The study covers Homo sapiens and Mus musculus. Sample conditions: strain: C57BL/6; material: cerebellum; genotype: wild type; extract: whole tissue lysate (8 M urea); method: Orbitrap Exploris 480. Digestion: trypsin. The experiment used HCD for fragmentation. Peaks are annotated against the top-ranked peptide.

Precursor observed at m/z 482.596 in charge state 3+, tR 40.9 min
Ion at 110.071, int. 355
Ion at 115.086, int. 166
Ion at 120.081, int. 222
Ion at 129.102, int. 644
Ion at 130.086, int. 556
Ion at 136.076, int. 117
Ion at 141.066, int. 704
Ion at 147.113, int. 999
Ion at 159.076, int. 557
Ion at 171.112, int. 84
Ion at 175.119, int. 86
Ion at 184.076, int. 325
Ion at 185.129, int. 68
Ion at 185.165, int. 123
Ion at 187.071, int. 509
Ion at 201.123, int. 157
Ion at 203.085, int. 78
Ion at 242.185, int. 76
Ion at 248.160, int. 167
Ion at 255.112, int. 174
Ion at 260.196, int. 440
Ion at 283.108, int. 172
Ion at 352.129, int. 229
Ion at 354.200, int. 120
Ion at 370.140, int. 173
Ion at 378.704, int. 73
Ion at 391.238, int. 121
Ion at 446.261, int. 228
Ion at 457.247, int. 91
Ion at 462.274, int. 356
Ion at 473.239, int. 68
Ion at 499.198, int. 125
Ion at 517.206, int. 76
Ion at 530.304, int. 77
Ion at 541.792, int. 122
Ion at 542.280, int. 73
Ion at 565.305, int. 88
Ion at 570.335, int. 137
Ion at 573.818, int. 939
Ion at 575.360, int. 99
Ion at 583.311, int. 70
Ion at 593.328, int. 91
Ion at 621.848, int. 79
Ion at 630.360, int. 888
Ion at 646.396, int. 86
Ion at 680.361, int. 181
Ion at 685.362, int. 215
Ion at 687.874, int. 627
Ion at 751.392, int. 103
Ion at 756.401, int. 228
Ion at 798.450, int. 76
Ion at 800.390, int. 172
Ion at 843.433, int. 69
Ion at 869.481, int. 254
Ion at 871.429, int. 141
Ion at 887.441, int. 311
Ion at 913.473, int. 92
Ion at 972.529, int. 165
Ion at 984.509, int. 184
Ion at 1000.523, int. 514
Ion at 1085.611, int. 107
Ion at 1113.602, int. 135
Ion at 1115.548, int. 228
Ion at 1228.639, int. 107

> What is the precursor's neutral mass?
1444.766 Da. Working: subtract the proton mass 1.00728 from the m/z, then multiply by 3.

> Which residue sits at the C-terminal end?
Lysine, written K.

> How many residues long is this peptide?
Number of residues: 13.

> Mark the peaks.
ion	m/z
y1	147.113
y2	260.196
y3	391.238
y4	462.274
y5	575.360
y6	646.396
y9++	530.304
y10++	573.818
y11++	630.360
y12++	687.874
b2	187.071
b7	800.390
b8	871.429
b9	984.509
y1-H2O	129.102
y1-NH3	130.086
y2-H2O	242.185
y10-NH3++	565.305
y11-NH3++	621.848
a2	159.076
a8	843.433
internal-AI	185.129
internal-IS	201.123
internal-AM	203.085

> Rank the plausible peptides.
ADISREQAIAMLK (0.99)